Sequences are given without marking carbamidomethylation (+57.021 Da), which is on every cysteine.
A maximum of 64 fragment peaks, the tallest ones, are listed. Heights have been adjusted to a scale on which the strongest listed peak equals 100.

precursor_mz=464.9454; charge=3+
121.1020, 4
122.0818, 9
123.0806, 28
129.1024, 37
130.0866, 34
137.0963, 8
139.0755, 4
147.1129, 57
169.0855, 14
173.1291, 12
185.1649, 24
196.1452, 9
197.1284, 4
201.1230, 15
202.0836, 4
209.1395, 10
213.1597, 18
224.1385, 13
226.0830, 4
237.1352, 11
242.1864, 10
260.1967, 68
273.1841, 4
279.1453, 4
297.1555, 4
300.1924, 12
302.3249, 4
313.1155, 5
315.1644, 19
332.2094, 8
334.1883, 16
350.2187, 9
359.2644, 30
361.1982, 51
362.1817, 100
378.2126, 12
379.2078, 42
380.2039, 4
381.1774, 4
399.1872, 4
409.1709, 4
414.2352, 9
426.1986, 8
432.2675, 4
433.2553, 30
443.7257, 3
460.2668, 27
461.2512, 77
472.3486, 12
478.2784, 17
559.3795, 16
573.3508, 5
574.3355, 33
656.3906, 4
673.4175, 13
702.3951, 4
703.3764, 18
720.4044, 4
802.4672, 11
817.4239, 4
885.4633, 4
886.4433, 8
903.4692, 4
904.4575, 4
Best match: QIHVLENSLVLK
How sure: high
Alternatives: -
PTMs: none
Molecular formula: C63H109N17O18
Monoisotopic mass: 1391.8136 Da
Error: +0.5 ppm
Peptide ends: one end was not made by the enzyme
Labelled peaks: y1-18 129.1024, y1-17 130.0866, y1 147.1129, internal SL-28 173.1291, internal VL-28 185.1649, internal SL 201.1230, internal NS 202.0836, internal HV-28 209.1395, internal VL 213.1597, b2-18 224.1385, internal HV 237.1352, y2-18 242.1864, y2 260.1967, internal NSL-18 297.1555, internal SLV 300.1924, internal NSL 315.1644, internal IHV 350.2187, y3 359.2644, b3-18 361.1982, b3-17 362.1817, b3 379.2078, internal NSLV 414.2352, b4-18 460.2668, y4 472.3486, b4 478.2784, y5 559.3795, b5-18 573.3508, b5-17 574.3355, y6-17 656.3906, y6 673.4175, b6-18 702.3951, b6-17 703.3764, b6 720.4044, y7 802.4672, b7-17 817.4239, b8-18 903.4692, b8-17 904.4575

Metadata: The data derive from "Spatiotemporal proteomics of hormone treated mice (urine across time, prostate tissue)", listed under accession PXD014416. Taxonomy: Mus musculus. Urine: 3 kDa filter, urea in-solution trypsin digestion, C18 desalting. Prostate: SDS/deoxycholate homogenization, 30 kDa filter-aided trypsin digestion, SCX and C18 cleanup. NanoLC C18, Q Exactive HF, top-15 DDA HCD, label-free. Recorded for this sample: material: urine; treatment: untreated (before hormone pellet); time: 0 weeks. Proteins were proteolysed with trypsin. Acquired with HCD fragmentation.